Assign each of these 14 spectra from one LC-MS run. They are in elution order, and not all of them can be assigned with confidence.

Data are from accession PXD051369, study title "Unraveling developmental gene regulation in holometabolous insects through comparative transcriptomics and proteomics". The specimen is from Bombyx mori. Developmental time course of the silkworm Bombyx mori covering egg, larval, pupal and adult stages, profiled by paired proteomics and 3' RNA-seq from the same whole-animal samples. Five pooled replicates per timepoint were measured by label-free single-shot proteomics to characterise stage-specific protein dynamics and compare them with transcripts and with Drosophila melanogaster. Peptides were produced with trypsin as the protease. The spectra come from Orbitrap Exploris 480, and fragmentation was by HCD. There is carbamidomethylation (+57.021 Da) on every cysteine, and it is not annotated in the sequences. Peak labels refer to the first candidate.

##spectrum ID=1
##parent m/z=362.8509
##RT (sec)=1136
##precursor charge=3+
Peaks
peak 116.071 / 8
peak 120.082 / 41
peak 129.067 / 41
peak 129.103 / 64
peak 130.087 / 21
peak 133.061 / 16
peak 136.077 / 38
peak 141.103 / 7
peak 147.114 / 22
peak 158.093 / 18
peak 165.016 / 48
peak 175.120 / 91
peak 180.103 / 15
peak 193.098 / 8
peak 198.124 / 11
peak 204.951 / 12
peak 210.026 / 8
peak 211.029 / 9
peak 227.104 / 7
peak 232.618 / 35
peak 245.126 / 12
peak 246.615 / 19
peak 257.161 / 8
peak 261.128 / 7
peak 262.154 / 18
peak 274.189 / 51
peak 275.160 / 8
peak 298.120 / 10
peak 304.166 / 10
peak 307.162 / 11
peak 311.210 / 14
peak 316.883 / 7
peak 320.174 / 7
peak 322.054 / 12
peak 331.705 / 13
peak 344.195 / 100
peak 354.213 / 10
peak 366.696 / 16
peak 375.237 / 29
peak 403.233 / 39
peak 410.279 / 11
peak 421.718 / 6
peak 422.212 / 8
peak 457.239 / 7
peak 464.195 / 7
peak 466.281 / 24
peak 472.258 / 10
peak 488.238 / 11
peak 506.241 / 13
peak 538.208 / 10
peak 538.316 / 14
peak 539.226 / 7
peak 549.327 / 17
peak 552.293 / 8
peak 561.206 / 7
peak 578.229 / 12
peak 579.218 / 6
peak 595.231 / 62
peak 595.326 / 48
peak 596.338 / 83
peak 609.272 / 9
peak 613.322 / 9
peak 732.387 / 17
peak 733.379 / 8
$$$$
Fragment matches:
y1	175.120
y2	262.154
y3	375.237
y5	595.326
y6	732.387
y6(2+)	366.696
y7(2+)	422.212
b4(2+)	246.615
y1-17	158.093
y2-17	245.126
b2-17	227.104
immonium Y	136.077
Proposed sequence: KDE[-18.0106]HGYISR, likely, 80% / KD[-18.0106]EHGYISR, unlikely, 10%

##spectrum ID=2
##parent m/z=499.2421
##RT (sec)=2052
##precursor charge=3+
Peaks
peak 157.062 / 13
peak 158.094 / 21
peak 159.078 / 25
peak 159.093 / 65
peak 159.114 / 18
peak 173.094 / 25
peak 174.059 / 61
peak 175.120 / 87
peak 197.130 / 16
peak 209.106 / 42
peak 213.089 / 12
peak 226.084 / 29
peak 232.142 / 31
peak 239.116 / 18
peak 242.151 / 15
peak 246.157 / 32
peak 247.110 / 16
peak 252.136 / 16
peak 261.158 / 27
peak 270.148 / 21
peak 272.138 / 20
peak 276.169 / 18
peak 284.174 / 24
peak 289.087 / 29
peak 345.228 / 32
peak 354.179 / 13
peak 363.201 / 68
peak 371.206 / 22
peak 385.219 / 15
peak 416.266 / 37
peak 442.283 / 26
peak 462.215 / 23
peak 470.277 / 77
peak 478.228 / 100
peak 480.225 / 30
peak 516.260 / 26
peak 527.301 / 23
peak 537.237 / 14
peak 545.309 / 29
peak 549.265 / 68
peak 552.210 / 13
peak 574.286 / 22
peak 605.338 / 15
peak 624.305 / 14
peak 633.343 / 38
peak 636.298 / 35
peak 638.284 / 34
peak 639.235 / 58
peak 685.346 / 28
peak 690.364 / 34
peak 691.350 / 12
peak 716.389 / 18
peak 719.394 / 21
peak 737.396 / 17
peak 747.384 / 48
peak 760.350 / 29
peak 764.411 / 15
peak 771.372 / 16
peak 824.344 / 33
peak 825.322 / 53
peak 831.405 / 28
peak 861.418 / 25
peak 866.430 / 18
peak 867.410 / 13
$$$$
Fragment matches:
y1	175.120
y2	246.157
y3	345.228
y4	416.266
y5	545.309
b2	209.106
y1-17	158.094
y5-18	527.301
y7-17	771.372
y8-18	867.410
b5-18	480.225
Proposed sequence: HASTTLN[-17.0265]QDEAVAR, unlikely, 20% / HASTTLNQ[-17.0265]DEAVAR, unlikely, 15%

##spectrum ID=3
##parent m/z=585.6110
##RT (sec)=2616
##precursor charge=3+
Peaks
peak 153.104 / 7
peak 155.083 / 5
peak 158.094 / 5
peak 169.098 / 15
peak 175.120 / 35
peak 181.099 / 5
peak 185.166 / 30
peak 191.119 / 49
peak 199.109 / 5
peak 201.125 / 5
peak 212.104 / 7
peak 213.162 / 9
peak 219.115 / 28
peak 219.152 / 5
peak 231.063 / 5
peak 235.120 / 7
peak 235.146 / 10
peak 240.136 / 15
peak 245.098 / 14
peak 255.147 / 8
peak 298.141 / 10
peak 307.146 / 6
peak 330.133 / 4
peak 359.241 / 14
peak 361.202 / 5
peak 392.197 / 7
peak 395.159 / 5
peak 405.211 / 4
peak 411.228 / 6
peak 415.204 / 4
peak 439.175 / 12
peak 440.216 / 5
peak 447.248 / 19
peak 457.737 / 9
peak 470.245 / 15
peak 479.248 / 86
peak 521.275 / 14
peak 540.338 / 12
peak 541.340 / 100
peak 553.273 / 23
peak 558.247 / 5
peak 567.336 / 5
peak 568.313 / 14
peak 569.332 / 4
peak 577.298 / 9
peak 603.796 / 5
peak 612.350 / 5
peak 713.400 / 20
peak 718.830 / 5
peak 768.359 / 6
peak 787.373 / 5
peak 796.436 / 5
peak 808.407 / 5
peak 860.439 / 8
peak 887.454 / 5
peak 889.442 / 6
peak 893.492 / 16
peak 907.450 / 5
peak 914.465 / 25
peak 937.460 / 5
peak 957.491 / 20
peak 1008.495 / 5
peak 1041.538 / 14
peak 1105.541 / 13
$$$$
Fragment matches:
y1	175.120
y3	405.211
y6	808.407
y7	937.460
y8	1008.495
y9	1105.541
y9(2+)	553.273
y10(2+)	603.796
y12(2+)	718.830
y13(2+)	768.359
b2	219.115
y1-17	158.094
y9-64	1041.538
y9-64(2+)	521.275
b4-18	415.204
a2	191.119
int PAE	298.141
int VDD	330.133
Proposed sequence: AFVDDTPAEQM[+15.9949]KTER as its M+1 isotope, confident, 99%

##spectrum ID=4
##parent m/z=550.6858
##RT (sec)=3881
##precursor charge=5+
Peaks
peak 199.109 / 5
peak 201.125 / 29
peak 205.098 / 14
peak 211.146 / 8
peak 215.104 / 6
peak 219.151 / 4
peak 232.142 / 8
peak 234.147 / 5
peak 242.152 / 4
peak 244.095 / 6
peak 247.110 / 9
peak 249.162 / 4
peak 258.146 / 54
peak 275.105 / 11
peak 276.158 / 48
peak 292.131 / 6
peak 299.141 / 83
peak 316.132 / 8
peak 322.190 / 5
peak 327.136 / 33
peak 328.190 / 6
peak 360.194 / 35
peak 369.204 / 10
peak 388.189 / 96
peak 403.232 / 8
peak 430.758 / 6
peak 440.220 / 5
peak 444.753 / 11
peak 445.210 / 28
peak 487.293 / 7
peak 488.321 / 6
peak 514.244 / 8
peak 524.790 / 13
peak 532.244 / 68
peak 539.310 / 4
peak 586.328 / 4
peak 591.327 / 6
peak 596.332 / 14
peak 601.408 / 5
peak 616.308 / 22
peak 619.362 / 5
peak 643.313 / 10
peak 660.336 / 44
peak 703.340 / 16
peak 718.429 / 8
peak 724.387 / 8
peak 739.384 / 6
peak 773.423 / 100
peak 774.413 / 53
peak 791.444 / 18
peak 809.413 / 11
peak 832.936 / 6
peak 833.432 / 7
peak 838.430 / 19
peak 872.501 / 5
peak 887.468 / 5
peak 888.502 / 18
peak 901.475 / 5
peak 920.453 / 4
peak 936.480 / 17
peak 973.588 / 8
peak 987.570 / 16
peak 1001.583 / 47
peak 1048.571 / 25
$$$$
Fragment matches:
y2	232.142
y3	369.204
y5	539.310
y6	596.332
y7	724.387
y8	838.430
y10	1048.571
y10(2+)	524.790
y16(2+)	832.936
y17(2+)	901.475
b2	201.125
b3	258.146
y16(2+) 13C	833.432
Proposed sequence: TVGFQDINAHACVTGKPINQGGIHGR as its M+2 isotope, probable, 85%

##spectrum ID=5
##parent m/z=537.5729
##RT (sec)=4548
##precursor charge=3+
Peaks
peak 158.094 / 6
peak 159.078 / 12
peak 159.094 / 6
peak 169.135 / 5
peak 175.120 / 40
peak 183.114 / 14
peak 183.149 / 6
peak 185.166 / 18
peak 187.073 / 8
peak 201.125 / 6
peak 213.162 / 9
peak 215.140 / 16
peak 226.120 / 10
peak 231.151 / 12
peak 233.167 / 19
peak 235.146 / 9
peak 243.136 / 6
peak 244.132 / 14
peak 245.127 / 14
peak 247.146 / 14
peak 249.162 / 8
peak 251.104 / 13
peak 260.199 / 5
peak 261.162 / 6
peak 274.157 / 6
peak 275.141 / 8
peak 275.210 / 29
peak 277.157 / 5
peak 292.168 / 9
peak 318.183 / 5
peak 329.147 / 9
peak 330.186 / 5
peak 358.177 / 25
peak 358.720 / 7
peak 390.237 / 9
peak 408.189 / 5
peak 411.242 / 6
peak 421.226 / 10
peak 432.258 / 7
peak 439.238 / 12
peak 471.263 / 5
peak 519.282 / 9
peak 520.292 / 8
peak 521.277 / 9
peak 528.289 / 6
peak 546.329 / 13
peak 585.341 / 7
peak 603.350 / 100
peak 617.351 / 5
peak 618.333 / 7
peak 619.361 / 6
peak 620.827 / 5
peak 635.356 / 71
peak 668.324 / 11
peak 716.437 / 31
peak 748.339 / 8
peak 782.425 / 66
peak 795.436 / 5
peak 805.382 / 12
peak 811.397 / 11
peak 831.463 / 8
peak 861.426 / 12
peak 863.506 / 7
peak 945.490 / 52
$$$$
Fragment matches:
y1	175.120
y6	668.324
y7	805.382
b2	187.073
y1-17	158.094
a2	159.078
Proposed sequence: GEMMDLQHGSAFMR as its M+1 isotope, possible, 45%

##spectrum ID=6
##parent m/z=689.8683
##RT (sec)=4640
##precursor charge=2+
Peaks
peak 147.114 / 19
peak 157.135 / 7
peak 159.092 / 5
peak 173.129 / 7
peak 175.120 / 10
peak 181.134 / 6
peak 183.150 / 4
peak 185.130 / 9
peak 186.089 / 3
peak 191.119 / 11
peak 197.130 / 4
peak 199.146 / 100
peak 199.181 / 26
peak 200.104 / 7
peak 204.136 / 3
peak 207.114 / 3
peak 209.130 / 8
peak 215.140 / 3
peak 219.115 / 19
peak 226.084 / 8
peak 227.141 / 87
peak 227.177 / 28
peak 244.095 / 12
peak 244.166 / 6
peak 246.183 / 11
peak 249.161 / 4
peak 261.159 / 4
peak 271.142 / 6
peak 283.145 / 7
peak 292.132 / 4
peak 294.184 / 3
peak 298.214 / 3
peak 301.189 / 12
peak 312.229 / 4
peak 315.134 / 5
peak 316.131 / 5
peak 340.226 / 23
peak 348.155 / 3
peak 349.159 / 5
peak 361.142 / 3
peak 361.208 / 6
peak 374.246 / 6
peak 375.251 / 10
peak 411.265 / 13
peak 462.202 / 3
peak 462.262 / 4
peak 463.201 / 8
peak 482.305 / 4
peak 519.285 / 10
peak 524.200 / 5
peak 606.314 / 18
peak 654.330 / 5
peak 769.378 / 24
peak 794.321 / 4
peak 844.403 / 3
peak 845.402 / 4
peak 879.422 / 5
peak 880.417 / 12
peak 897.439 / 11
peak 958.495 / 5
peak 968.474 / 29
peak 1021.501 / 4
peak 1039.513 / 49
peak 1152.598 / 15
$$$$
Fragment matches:
y1	147.114
y2	246.183
y3	361.208
y4	462.262
y5	519.285
y6	606.314
y7	769.378
y8	897.439
y9	968.474
y10	1039.513
y11	1152.598
b2	227.141
b3	340.226
b4	411.265
b5	482.305
y8-18	879.422
y8-17	880.417
y10-18	1021.501
b2-18	209.130
a2	199.146
a3	312.229
int IA-28	157.135
int IA	185.130
int LI-28	199.181
int AQ	200.104
int LI	227.177
int AAQ	271.142
int QY	292.132
int LIA	298.214
Proposed sequence: [+42.0106]-ALIAAQYSGTDVK, probable, 85%

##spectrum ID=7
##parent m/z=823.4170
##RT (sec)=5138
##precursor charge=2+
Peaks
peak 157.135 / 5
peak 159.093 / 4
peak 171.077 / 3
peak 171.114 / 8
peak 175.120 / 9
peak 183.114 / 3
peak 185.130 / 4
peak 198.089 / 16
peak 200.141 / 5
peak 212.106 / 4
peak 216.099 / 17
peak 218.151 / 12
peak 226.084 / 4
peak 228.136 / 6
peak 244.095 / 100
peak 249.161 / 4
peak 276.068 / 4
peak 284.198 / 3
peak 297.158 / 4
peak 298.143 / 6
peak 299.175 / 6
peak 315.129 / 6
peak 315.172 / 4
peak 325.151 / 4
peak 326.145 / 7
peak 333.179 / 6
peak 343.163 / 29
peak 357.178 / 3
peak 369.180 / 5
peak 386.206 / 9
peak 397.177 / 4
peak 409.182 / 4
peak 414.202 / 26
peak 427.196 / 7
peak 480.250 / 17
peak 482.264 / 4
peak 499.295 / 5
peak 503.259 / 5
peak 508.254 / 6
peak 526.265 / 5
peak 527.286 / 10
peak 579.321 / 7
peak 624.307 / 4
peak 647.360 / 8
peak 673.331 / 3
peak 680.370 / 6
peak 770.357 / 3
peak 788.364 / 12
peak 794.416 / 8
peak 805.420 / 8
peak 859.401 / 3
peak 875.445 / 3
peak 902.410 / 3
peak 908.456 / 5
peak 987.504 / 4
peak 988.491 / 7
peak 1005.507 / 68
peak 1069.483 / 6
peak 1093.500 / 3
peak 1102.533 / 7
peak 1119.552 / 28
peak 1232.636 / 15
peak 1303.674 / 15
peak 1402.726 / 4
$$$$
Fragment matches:
y2	218.151
y3	333.179
y4	480.250
y5	579.321
y6	680.370
y7	794.416
y8	908.456
y9	1005.507
y9(2+)	503.259
y10	1119.552
y11	1232.636
y12	1303.674
b2	244.095
b3	343.163
b4	414.202
b5	527.286
y2-18	200.141
y9-18	987.504
y10-17	1102.533
b2-18	226.084
b3-18	325.151
b4-17	397.177
b6-17	624.307
a2	216.099
a3	315.172
a4	386.206
a5	499.295
int AL-28	157.135
int VA	171.114
int AL	185.130
int NP	212.106
int QV	228.136
int VAL	284.198
int QVA	299.175
int NPN	326.145
int PNNT	427.196
int PNNTV	526.265
int PNNTVF	673.331
Proposed sequence: N[+0.9840]QVALNPNNTVFDAK, likely, 75% / NQ[+0.9840]VALNPNNTVFDAK, unlikely, 25%

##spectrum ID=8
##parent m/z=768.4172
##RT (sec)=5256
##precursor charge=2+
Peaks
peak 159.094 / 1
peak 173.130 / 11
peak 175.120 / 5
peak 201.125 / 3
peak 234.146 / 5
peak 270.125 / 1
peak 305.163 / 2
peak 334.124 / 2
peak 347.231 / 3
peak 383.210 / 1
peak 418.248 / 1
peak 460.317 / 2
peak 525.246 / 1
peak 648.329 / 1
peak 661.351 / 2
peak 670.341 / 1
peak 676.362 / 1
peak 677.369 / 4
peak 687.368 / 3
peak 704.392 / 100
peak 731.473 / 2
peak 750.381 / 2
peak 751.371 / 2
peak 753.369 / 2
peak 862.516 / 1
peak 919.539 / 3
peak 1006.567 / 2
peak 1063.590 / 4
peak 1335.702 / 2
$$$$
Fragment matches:
y2	234.146
y3	347.231
y4	460.317
y7	731.473
y8	862.516
y9	919.539
y10	1006.567
y11	1063.590
y15	1335.702
b2	201.125
a2	173.130
Proposed sequence: SLGGGTGSGMGTLLISK, likely, 70% / SLGGGTGSGMGTLLLSK, unlikely, 20%

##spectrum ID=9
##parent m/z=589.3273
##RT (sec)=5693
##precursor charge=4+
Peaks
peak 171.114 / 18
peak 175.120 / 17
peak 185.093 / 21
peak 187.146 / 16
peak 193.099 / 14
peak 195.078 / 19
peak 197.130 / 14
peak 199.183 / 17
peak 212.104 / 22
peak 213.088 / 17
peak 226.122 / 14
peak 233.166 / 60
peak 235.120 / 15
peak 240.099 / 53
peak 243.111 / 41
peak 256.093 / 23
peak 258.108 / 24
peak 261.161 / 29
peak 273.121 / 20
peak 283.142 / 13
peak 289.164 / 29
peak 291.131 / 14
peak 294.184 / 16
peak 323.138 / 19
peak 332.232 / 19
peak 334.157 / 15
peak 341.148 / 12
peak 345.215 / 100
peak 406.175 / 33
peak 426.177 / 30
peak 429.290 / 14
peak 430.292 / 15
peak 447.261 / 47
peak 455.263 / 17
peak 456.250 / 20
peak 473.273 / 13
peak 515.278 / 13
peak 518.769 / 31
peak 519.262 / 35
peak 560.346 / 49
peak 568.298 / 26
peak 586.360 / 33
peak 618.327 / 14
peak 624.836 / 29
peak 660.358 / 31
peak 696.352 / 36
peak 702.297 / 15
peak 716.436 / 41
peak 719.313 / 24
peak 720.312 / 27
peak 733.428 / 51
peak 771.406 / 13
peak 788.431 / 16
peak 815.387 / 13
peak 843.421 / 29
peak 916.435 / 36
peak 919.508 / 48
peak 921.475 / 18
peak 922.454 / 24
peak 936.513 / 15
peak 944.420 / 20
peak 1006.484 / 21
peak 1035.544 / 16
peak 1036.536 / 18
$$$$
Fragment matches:
y3	332.232
y4	447.261
y5	560.346
y7	716.436
b10(2+)	568.298
b11(2+)	624.836
b12(2+)	660.358
b2-17	226.122
Proposed sequence: NKVEELDHAVLAVGYGVLN[+0.9840]GKK, likely, 80%

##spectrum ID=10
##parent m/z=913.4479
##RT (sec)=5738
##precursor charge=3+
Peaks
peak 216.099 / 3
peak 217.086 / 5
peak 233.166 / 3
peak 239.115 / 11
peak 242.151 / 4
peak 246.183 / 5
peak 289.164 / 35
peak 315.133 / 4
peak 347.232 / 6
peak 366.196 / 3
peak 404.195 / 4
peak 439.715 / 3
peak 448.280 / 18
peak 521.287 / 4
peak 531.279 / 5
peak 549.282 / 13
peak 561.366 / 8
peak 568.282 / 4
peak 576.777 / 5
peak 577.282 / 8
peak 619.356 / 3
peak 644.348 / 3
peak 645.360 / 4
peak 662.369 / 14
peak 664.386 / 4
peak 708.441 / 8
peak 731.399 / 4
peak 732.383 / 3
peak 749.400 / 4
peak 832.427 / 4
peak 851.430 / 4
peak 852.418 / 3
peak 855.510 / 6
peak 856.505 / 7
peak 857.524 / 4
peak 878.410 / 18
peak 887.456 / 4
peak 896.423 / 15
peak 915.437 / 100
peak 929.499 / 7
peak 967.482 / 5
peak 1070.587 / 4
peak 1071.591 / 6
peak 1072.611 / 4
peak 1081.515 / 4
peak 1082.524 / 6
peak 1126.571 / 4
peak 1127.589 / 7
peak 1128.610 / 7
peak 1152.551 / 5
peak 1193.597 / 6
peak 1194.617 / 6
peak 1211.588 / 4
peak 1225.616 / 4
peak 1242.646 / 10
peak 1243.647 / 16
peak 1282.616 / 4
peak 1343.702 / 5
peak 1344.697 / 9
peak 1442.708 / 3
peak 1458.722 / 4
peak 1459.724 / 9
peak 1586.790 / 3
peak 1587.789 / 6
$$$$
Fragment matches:
y2	246.183
y3	347.232
y4	448.280
y5	561.366
y6	708.441
y7	855.510
y9	1071.591
y10	1128.610
y11	1242.646
y12	1343.702
y13	1458.722
y15	1586.790
b2	239.115
b6	549.282
b7	662.369
b8	749.400
b9	896.423
b10	967.482
b11	1081.515
b12	1152.551
b12(2+)	576.777
y11-17	1225.616
b6-18	531.279
b7-18	644.348
b8-18	731.399
b8-18(2+)	366.196
b9-18	878.410
b9-18(2+)	439.715
a6	521.287
int AGAD	315.133
y12 13C	1344.697
y15 13C	1587.789
Proposed sequence: HTGPGVLSM[+15.9949]ANAGADTNGSQ[+0.9840]FFITTVK, possible, 60% / HTGPGVLSM[+15.9949]ANAGADTN[+0.9840]GSQFFITTVK, unlikely, 35%

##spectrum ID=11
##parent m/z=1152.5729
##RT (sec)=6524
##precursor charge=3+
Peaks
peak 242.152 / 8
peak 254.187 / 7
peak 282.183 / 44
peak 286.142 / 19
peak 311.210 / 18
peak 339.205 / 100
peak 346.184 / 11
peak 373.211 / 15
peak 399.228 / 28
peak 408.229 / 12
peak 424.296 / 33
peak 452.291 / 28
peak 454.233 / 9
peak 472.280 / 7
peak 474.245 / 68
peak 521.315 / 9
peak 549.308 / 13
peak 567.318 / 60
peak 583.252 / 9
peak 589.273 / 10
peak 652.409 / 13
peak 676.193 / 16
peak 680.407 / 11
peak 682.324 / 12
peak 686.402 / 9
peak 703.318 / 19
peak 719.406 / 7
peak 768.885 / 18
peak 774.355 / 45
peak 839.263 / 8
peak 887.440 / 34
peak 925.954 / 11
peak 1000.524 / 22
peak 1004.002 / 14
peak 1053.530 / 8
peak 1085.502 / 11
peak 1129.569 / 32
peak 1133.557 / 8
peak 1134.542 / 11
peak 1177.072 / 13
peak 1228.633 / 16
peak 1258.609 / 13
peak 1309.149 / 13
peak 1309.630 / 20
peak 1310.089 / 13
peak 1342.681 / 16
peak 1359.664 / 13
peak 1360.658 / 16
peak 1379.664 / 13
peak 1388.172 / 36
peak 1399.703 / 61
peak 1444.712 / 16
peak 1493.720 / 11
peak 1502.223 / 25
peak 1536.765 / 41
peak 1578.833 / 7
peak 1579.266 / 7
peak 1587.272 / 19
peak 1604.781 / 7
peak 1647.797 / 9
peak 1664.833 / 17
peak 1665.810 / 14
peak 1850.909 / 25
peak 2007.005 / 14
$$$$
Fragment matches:
y3	346.184
y4	474.245
y5	589.273
y6	703.318
y7	774.355
y8	887.440
y9	1000.524
y10	1129.569
y11	1228.633
y12	1342.681
y13	1399.703
y14	1536.765
y14(2+)	768.885
y15	1664.833
y16	1850.909
y16(2+)	925.954
y18	2007.005
y18(2+)	1004.002
y19(2+)	1053.530
y20(2+)	1133.557
y21(2+)	1177.072
y22(2+)	1258.609
y24(2+)	1359.664
y25(2+)	1388.172
y26(2+)	1444.712
y27(2+)	1502.223
y29(2+)	1587.272
b3	282.183
b4	339.205
b5	452.291
b6	567.318
b7	680.407
y15-17	1647.797
y27-17(2+)	1493.720
b6-18	549.308
b8-18	719.406
a3	254.187
a4	311.210
a5	424.296
a7	652.409
int AIG	242.152
int GID	286.142
int LGTT	373.211
int IGID	399.228
Proposed sequence: PAIGIDLGTTYSCVGVWQHGNVEIIANDQGNR as its M+1 isotope, confident, 99%

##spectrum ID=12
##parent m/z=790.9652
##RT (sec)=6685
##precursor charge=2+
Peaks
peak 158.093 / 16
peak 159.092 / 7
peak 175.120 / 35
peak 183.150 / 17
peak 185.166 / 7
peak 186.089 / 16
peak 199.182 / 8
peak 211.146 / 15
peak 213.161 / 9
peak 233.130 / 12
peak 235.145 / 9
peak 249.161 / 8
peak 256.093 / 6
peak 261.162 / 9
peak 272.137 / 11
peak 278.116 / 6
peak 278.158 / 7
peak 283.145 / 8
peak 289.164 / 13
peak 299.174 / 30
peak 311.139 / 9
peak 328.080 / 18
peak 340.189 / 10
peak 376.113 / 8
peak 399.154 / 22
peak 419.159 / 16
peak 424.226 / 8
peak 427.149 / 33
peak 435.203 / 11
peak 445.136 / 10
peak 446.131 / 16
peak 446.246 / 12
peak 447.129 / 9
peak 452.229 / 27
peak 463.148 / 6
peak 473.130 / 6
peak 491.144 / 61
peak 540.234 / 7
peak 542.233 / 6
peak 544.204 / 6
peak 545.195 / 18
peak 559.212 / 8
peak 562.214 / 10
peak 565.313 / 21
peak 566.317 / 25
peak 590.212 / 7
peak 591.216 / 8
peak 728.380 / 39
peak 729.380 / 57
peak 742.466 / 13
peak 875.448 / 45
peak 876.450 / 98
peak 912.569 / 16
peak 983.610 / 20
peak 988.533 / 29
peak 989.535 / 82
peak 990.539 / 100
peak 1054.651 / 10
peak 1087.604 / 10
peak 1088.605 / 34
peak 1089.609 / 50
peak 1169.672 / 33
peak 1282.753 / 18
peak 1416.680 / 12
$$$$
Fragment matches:
y1	175.120
y7	742.466
y9	912.569
y10	983.610
y11	1054.651
y12	1169.672
y13	1282.753
b2	186.089
b3	299.174
a2	158.093
Proposed sequence: NALLN[+0.9840]AAGIAGLNVLR, confident, 99%

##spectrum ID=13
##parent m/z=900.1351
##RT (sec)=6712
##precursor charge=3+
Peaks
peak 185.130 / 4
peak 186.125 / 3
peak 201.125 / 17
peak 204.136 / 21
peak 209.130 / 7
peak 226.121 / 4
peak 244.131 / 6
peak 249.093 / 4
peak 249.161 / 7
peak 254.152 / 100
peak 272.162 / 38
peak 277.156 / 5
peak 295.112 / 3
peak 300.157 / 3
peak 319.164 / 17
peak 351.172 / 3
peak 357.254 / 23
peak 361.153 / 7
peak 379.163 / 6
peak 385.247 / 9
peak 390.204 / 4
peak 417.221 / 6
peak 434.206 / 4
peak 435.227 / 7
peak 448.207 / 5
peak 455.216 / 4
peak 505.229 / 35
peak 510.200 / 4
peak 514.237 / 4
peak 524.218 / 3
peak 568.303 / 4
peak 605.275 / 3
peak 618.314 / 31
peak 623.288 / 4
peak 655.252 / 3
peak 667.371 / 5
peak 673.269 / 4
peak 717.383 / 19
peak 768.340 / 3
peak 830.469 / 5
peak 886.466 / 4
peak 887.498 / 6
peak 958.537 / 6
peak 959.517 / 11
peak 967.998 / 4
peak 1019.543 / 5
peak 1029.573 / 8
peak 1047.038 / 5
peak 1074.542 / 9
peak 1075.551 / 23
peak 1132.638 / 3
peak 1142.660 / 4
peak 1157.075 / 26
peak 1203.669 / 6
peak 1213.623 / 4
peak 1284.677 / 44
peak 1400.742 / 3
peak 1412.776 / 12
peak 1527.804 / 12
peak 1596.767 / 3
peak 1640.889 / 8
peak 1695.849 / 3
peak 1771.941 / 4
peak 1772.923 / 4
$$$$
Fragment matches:
y2	204.136
y3	319.164
y4	448.207
y5	505.229
y6	618.314
y7	717.383
y8	830.469
y9	959.517
y10	1074.542
y12	1284.677
y13	1412.776
y14	1527.804
y15	1640.889
y16	1771.941
y16(2+)	886.466
y17(2+)	967.998
y19(2+)	1047.038
y20(2+)	1075.551
y21(2+)	1157.075
y22(2+)	1213.623
b2	201.125
b3	272.162
b4	385.247
y2-18	186.125
b3-18	254.152
a4	357.254
int AI	185.130
int DK	244.131
int IY-28	249.161
int IY	277.156
int YM	295.112
int LGE	300.157
int YGGT	379.163
int SAIY	435.227
int PIDE	455.216
int PIDEI	568.303
int PIDEIV	667.371
Proposed sequence: LSAIYGGTYMLDKPIDEIVLGEDGK as its M+1 isotope, confident, 99%

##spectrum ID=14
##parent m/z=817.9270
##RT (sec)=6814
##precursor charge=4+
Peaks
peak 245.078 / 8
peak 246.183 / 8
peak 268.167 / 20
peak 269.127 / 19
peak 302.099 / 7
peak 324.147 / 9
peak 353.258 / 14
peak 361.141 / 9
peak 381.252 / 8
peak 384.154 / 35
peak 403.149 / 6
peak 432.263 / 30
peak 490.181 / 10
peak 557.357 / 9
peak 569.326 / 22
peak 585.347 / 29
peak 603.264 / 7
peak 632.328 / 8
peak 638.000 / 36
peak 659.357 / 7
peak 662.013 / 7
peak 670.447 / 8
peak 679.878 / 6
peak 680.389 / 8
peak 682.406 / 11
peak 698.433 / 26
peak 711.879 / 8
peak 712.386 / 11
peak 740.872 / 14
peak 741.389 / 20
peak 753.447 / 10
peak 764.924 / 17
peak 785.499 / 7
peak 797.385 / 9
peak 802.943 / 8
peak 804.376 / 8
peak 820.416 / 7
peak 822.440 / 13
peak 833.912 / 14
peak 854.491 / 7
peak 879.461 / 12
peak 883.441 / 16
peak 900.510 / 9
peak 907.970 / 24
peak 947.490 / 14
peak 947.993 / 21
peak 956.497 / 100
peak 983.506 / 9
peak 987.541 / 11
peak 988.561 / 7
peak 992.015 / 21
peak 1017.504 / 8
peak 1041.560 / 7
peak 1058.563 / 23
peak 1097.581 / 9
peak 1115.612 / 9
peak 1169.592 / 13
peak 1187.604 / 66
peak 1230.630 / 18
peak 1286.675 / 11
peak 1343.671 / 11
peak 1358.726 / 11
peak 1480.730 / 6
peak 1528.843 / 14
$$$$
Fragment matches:
y2	246.183
y3	432.263
y4	569.326
y5	682.406
y6	753.447
y7	900.510
y8	987.541
y9	1115.612
y10	1230.630
y11	1358.726
y11(2+)	679.878
y13	1528.843
y13(2+)	764.924
y14(2+)	822.440
y15(2+)	879.461
y16(2+)	907.970
y17(2+)	956.497
y17(3+)	638.000
y18(2+)	992.015
y19(2+)	1041.560
b3	268.167
b4	381.252
b6	585.347
b7	698.433
b11	1058.563
b12	1187.604
b13	1286.675
y17-18(2+)	947.490
y17-17(2+)	947.993
y18-17(2+)	983.506
b12-18	1169.592
a4	353.258
int DE	245.078
int PGN	269.127
int GDE	302.099
int HW	324.147
int STGD	361.141
int PGNN[+0.9840]	384.154
int TGDE	403.149
Proposed sequence: LGPLGFLSTGDEVAPGNN[+0.9840]GLKDQSFALHWVK, confident, 98%